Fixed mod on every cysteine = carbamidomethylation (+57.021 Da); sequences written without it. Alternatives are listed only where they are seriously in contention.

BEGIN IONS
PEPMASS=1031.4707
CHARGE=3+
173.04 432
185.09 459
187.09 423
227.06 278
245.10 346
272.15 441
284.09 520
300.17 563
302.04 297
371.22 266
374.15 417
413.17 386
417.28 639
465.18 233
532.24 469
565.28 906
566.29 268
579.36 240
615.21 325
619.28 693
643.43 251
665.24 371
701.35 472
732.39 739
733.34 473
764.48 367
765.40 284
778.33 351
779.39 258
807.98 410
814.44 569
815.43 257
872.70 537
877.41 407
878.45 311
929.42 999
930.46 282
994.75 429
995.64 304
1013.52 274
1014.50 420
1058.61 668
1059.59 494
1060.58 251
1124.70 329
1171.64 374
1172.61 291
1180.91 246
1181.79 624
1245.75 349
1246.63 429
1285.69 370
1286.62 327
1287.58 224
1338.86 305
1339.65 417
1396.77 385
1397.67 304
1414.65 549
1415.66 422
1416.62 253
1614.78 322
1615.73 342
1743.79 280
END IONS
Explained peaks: 185.09 = y(1) +R(+10.01), 284.09 = y(2) +V, 371.22 = y(3) +S, 565.28 = y(5) +GH, 701.35 = y(6) +K(+8.01), 814.44 = y(7) +L, 465.18 = y(8) 2+ +D, 1058.61 = y(9) +E, 1171.64 = y(10) +L, 1285.69 = y(11) +N, 643.43 = y(11) 2+, 1414.65 = y(12) +E, 764.48 = y(13) 2+ +I, 1614.78 = y(14) +S, 807.98 = y(14) 2+, 1743.79 = y(15) +E, 872.70 = y(15) 2+, 994.75 = y(17) 2+ +MI, 1180.91 = y(20) 2+ +DEE, 1245.75 = y(21) 2+ +E, 1338.86 = y(23) 2+ +GE, 173.04 = b(2) +AT, 302.04 = b(3) +E, 929.42 = y(8) or y(16) 2+, 566.29 = y(5) isotope, 815.43 = y(7) isotope, 1059.59 = y(9) isotope, 1172.61 = y(10) isotope, 1286.62 = y(11) isotope, 1415.66 = y(12) isotope, 1615.73 = y(14) isotope
First choice: ATEDGEEDEEMIESIENLEDLK(+8.01)GHSVR(+10.01)
Confidence: very high, 99%
Bond coverage: 20 of 26; Protein's organism: Homo sapiens; Order taken from the database: A1-T2, G5-E6, D8-E10, M11-I12, G23-H24

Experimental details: Organism: Homo sapiens. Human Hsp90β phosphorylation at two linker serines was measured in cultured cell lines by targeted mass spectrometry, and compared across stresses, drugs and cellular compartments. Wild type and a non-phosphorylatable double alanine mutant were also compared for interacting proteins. Which instrument? Orbitrap Fusion. Fragment masses are of low resolution, good to about 0.5 m/z.